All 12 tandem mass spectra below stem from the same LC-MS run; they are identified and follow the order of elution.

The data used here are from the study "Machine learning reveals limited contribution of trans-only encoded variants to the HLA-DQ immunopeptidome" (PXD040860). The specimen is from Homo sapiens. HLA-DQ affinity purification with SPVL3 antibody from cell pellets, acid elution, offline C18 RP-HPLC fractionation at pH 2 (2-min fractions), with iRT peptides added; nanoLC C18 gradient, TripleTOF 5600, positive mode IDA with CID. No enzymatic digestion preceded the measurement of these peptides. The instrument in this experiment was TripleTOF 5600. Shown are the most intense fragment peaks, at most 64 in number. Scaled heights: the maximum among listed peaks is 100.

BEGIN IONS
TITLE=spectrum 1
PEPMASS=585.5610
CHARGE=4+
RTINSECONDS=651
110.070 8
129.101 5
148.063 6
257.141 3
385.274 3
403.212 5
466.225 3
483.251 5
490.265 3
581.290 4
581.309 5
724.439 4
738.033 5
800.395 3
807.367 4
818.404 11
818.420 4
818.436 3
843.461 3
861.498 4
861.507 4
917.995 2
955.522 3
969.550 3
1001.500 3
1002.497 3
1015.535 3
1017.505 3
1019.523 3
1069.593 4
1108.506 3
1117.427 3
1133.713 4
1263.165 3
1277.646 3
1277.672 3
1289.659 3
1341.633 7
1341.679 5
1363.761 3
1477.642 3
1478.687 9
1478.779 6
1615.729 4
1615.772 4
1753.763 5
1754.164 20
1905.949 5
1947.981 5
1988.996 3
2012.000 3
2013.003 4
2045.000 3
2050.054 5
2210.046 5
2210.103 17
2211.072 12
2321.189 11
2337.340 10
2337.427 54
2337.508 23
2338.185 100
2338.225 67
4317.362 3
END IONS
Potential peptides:
  KPTNGIIHHFKTM[Oxidation]HRYTLE	90%
Mods: oxidation on M13
Monoisotopic mass: 2338.2005 Da
Mass error: +6.2 ppm
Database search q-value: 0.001
Fragment assignments:
  110.070 imm(H)
  148.063 y1
  581.309 precursor-NH3++++
  724.439 b7
  800.395 y6-H2O
  818.420 y6
  861.498 b8
  1277.672 y10-CH4SO
  1341.679 y10
  1615.772 y12
  2013.003 y16
  2211.072 y18

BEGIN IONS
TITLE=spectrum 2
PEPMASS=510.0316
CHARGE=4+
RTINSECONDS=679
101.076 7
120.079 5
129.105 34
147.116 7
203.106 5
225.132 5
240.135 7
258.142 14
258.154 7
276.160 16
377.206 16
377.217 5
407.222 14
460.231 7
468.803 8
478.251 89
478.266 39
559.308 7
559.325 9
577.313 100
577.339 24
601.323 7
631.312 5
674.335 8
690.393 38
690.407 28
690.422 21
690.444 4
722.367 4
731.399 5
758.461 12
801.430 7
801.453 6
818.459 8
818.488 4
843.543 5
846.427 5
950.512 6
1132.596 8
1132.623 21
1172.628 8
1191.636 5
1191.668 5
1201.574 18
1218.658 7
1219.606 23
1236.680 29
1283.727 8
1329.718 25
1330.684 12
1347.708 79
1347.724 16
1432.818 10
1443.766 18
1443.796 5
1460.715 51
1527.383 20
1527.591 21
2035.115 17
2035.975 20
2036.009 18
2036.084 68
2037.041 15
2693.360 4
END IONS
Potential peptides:
  GTKTTIRLM[Oxidation]NSQLVTTEK	90%
Mods: oxidation on M9
Monoisotopic mass: 2036.0936 Da
Mass error: +1.8 ppm
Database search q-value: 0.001
Fragment assignments:
  258.142 y2-H2O
  276.160 y2
  377.206 y3
  407.222 b11+++
  460.231 y4-H2O
  478.251 y4
  559.308 y5-H2O
  577.313 y5
  601.323 b11-H2O++
  690.407 y6
  758.461 b7
  801.430 y7-NH3
  818.459 y7
  1132.623 b10
  1329.718 b12-H2O
  1330.684 b12-NH3
  1347.708 b12
  1443.766 b13-NH3

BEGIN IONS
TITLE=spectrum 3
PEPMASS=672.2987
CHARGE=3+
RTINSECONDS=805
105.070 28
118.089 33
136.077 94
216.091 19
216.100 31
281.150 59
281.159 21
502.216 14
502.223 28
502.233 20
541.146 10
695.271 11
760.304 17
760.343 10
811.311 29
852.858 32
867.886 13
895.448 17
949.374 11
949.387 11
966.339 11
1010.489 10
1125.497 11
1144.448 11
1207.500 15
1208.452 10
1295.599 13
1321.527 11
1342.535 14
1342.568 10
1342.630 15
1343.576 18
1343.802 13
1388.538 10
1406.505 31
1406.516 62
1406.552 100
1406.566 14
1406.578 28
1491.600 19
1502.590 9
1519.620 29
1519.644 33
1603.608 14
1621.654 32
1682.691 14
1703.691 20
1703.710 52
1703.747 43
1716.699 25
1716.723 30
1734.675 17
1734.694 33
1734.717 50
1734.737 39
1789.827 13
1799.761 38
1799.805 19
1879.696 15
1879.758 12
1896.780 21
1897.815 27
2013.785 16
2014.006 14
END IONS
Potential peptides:
  SQPTNQSM[Oxidation]DDTREDIYV	90%
Mods: oxidation on M8
Monoisotopic mass: 2013.8586 Da
Mass error: +7.8 ppm
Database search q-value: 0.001
Fragment assignments:
  136.077 imm(Y)
  216.100 b2
  281.150 y2
  502.223 DTRE internal
  811.311 b14++
  895.448 y7
  949.387 b16++
  1010.489 y8
  1125.497 y9
  1342.535 y11-NH3
  1603.608 b14-H2O
  1621.654 b14
  1716.723 b15-H2O
  1734.717 b15
  1799.761 y15
  1879.758 b16-H2O
  1897.815 b16

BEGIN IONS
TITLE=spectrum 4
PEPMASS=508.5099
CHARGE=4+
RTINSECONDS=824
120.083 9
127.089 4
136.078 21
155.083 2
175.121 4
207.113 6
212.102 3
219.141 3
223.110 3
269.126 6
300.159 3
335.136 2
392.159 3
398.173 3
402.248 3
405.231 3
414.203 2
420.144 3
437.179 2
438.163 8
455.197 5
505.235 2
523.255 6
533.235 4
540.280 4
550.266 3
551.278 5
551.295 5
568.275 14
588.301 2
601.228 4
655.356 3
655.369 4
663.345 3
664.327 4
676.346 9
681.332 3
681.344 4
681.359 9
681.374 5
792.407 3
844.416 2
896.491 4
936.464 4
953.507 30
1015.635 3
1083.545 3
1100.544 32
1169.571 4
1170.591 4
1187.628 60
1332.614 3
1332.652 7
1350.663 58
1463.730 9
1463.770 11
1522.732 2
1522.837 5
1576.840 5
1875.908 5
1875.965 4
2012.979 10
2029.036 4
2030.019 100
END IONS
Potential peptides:
  GPNGEIIYSFGSHNRAGVR	99%
Mods: none
Monoisotopic mass: 2030.0082 Da
Mass error: +1.1 ppm
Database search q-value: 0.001
Fragment assignments:
  120.083 imm(F)
  127.089 a2
  136.078 imm(Y)
  155.083 b2
  175.121 y1
  212.102 PN internal
  269.126 b3
  300.159 GEI internal
  398.173 YSF internal
  402.248 y4
  405.231 y7++
  414.203 NGEI internal
  437.179 b5-H2O
  438.163 b5-NH3
  455.197 b5
  540.280 a6
  550.266 b6-H2O
  568.275 b6
  588.301 y16+++
  655.369 y6-NH3
  663.345 b7-H2O
  664.327 b7-NH3
  681.359 b7
  792.407 y7-NH3
  844.416 b8
  896.491 y8
  936.464 y9-NH3
  953.507 y9
  1083.545 y10-NH3
  1169.571 y11-H2O
  1170.591 y11-NH3
  1187.628 y11
  1332.652 y12-H2O
  1350.663 y12
  1463.770 y13
  1576.840 y14

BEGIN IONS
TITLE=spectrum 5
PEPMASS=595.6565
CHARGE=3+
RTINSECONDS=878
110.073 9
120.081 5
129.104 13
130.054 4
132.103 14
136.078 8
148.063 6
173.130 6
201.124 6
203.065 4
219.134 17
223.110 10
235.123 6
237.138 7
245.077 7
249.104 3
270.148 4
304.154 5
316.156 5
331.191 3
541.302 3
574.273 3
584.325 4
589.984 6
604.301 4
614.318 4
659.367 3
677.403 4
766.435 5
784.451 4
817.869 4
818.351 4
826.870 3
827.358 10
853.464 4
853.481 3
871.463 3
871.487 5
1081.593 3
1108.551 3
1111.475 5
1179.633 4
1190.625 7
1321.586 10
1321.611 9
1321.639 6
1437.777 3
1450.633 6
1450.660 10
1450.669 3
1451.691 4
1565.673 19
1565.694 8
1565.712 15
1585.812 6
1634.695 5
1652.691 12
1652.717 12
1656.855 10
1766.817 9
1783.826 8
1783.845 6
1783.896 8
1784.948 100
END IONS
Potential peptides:
  KAVIQHFQEKVESLE	90%
Mods: none
Monoisotopic mass: 1783.9468 Da
Mass error: +0.5 ppm
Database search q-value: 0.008
Fragment assignments:
  110.073 imm(H)
  120.081 imm(F)
  148.063 y1
  541.302 b9++
  589.984 precursor-NH3+++
  677.403 b6
  1081.593 b9
  1108.551 y9
  1437.777 b12
  1585.812 y13
  1656.855 y14
  1784.948 precursor

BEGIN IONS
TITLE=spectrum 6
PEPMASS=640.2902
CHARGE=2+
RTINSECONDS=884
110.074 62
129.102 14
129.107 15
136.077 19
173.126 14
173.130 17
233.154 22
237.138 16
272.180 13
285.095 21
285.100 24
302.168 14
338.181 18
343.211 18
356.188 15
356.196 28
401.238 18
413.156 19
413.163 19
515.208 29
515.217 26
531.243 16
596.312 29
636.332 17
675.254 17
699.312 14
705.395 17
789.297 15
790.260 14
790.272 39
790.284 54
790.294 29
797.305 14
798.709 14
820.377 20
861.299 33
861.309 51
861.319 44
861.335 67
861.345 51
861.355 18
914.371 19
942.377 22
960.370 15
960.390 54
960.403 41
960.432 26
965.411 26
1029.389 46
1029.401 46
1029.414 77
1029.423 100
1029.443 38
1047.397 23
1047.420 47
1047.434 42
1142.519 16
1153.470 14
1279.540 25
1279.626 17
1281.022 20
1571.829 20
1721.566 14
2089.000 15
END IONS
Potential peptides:
  M[Oxidation]HQFDDAVSIT	99%
Mods: oxidation on M1
Monoisotopic mass: 1278.5551 Da
Mass error: +8.4 ppm
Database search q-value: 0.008
Fragment assignments:
  110.074 imm(H)
  233.154 y2
  285.100 b2
  302.168 y3-H2O
  401.238 y4-H2O
  413.163 b3
  515.208 b9-H2O++
  675.254 b5
  790.284 b6
  861.319 b7
  942.377 b8-H2O
  960.390 b8
  1029.414 b9-H2O
  1047.420 b9

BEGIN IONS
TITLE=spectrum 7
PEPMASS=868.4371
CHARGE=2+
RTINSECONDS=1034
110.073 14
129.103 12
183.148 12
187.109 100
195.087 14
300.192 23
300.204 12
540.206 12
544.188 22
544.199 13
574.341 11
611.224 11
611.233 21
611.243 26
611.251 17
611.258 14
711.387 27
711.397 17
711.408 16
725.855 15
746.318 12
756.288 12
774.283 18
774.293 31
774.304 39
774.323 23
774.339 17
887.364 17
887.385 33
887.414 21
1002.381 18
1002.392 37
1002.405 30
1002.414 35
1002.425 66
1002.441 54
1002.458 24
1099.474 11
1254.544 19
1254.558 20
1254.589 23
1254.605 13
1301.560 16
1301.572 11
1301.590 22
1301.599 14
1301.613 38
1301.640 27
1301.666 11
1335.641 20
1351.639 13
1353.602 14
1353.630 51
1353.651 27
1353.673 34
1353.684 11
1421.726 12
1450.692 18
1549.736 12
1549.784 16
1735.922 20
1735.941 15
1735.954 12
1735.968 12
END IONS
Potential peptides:
  GQLKFHPDTDDVPVPA	90%
Mods: none
Monoisotopic mass: 1734.8577 Da
Mass error: +1.1 ppm
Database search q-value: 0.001
Fragment assignments:
  110.073 imm(H)
  187.109 y2
  574.341 b5
  711.397 b6
  725.855 b13++
  1254.589 b11
  1335.641 b12-H2O
  1353.651 b12
  1450.692 b13
  1549.784 b14

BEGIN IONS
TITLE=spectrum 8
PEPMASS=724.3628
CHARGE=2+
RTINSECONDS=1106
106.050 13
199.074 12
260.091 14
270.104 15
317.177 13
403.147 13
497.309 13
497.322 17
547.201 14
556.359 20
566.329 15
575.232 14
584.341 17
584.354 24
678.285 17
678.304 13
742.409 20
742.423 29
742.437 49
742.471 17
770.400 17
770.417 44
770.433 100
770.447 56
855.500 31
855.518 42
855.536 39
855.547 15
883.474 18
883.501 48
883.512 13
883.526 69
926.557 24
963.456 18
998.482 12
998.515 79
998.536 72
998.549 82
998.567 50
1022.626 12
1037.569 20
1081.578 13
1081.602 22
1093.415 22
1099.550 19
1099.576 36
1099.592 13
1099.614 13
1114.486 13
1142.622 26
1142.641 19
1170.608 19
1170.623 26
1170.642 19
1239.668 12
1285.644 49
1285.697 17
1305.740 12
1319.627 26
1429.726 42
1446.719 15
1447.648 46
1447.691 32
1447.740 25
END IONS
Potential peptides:
  VLRGASWIDTADGS	99%
Mods: none
Monoisotopic mass: 1446.7103 Da
Mass error: +0.5 ppm
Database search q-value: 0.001
Fragment assignments:
  106.050 y1
  260.091 y3-H2O
  403.147 DTAD internal
  497.322 b5
  547.201 y6-H2O
  556.359 a6
  584.354 b6
  678.285 y7
  742.437 a7
  770.433 b7
  855.518 a8
  883.512 b8
  998.536 b9
  1081.578 b10-H2O
  1099.592 b10
  1170.623 b11
  1285.644 b12

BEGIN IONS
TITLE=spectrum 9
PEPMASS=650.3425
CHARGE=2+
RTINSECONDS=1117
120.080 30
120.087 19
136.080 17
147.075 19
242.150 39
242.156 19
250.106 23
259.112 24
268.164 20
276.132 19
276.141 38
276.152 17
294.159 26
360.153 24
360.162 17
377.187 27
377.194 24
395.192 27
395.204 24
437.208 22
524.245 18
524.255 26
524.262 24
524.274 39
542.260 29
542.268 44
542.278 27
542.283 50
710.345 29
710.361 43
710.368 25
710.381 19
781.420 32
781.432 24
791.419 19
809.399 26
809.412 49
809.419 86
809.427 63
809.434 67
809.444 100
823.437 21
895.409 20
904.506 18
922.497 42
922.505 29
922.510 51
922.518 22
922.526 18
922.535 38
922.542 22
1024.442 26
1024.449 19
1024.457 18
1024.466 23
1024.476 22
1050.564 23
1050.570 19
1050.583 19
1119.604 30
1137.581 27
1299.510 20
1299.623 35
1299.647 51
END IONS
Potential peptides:
  GVHTFPAVLQSSG	99%
Mods: none
Monoisotopic mass: 1298.6619 Da
Mass error: +6.6 ppm
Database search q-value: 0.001
Fragment assignments:
  120.080 imm(F)
  250.106 y3
  268.164 PAV internal
  276.141 b3-H2O
  294.159 b3
  360.153 y4-H2O
  377.194 b4-H2O
  395.204 b4
  524.262 b5-H2O
  542.268 b5
  710.361 b7
  781.432 a8
  791.419 b8-H2O
  809.427 b8
  904.506 b9-H2O
  922.518 b9
  1050.570 b10
  1119.604 b11-H2O

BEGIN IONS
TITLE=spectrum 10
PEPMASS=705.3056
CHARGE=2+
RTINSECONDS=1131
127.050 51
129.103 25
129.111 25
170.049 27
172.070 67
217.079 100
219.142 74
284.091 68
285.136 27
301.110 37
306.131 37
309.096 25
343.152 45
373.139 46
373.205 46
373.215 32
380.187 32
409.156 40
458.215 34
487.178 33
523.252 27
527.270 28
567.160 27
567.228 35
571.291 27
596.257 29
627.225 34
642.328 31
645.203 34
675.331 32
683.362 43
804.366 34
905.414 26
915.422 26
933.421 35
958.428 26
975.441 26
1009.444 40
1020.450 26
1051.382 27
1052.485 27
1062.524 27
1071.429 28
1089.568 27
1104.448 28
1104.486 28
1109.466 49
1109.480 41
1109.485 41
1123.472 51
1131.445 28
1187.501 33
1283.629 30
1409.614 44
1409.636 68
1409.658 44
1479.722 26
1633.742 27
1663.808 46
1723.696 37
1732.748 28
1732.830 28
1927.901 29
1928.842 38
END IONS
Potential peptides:
  GNEGGYFHIETDA	90%
Mods: none
Monoisotopic mass: 1408.5895 Da
Mass error: +5.1 ppm
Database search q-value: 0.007
Fragment assignments:
  172.070 b2
  284.091 b3-NH3
  301.110 b3
  306.131 y3
  975.441 b9
  1052.485 y9
  1104.486 b10
  1109.485 y10
  1187.501 b11-H2O

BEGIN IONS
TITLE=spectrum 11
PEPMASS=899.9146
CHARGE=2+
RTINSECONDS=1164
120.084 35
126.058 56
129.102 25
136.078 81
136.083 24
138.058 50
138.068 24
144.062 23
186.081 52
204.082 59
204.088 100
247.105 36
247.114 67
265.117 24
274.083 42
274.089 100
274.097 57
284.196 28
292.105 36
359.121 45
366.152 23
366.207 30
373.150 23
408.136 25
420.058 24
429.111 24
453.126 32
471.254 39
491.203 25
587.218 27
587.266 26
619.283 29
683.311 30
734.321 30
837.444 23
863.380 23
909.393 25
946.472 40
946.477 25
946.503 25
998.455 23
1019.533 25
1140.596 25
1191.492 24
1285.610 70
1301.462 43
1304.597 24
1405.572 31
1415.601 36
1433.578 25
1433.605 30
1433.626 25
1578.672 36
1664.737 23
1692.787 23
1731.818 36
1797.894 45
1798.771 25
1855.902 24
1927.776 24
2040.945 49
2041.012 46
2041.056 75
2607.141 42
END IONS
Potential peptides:
  IDKNGDGFVDQDEYIA	90%
Mods: none
Monoisotopic mass: 1797.8057 Da
Mass error: +5.0 ppm
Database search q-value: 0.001
Fragment assignments:
  120.084 imm(F)
  136.078 imm(Y)
  366.207 y3
  471.254 b4
  683.311 b7-NH3
  946.472 b9
  1304.597 b12
  1415.601 b13-H2O
  1433.626 b13
  1578.672 b14-H2O
  1692.787 b15-NH3

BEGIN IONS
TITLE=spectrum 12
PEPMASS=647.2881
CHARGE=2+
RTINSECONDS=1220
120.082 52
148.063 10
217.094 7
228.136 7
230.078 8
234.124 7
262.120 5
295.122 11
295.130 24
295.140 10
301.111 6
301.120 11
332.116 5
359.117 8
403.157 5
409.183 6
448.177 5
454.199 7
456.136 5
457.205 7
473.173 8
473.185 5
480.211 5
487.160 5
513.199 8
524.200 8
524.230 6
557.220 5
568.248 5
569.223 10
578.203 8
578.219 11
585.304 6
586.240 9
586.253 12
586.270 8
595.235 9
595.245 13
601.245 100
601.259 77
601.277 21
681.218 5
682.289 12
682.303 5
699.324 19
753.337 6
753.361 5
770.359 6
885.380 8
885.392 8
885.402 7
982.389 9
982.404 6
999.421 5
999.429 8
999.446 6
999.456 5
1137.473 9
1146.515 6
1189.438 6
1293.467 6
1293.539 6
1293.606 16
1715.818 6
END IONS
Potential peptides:
  INNEDIADNFE	99%
Mods: none
Monoisotopic mass: 1292.5521 Da
Mass error: +7.4 ppm
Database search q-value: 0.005
Fragment assignments:
  120.082 imm(F)
  148.063 y1
  228.136 b2
  295.130 y2
  454.199 b4-NH3
  524.200 y4
  569.223 b5-NH3
  578.203 y5-NH3
  586.253 b5
  595.235 y5
  682.303 b6-NH3
  699.324 b6
  753.337 b7-NH3
  770.359 b7
  885.392 b8
  982.404 b9-NH3
  999.446 b9
  1146.515 b10